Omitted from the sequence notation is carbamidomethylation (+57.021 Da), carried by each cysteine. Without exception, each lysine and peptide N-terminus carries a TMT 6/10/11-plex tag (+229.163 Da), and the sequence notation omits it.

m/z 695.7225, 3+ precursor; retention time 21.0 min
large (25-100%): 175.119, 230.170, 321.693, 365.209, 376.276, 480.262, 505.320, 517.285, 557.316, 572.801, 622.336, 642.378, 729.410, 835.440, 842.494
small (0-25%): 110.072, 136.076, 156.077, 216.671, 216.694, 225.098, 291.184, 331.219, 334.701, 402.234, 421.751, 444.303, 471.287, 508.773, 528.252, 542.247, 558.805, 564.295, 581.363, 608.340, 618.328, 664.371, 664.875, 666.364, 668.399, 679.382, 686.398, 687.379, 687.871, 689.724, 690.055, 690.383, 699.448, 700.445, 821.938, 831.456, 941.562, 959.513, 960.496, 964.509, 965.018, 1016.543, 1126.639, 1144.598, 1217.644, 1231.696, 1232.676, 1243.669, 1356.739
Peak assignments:
- y1+ +K, 376.276
- y2+ +E, 505.320
- y3+ +H, 642.378
- y3++, 321.693
- y4+ +S, 729.410
- y4++, 365.209
- y5+ +I, 842.494
- y5++, 421.751
- y6+ +V, 941.562
- y6++, 471.287
- y8+ +GQ, 1126.639
- b1+ +T, 331.219
- b2+ +I, 444.303
- b3+ +H, 581.363
- b3++, 291.184
- b4+ +S, 668.399
- b4++, 334.701
- b5+ +Y, 831.456
- b6+ +Q, 959.513
- b6++, 480.262
- b7+ +G, 1016.543
- b7++, 508.773
- b8+ +Q, 1144.598
- b8++, 572.801
- b9+ +V, 1243.669
- b9++, 622.336
- b10+ +I, 1356.739
- precursor-H2O+++, 689.724
- int(HS), 225.098
- H immonium, 110.072
- Y immonium, 136.076
- cleaved tag, 230.170
- precursor-H2O+++ isotope, 690.055
Shortlist:
  TIHSYQGQVISHEK (0.99)
Chemical formula: C87[13C]8H151N23[15N]2O27
Calculated mass: 2084.1420 Da
Precursor error: +1.7 ppm
Intensity explained: 63%
Bond coverage: 13 of 13

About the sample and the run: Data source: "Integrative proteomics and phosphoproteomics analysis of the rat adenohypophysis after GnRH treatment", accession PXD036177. The sample material stems from Rattus norvegicus. Sample details: material: adenohypophysis; multiplexed conditions: negative control and GnRH (gonadorelin) treated. enzyme=trypsin. Instrument: Q Exactive HF; fragmentation: HCD.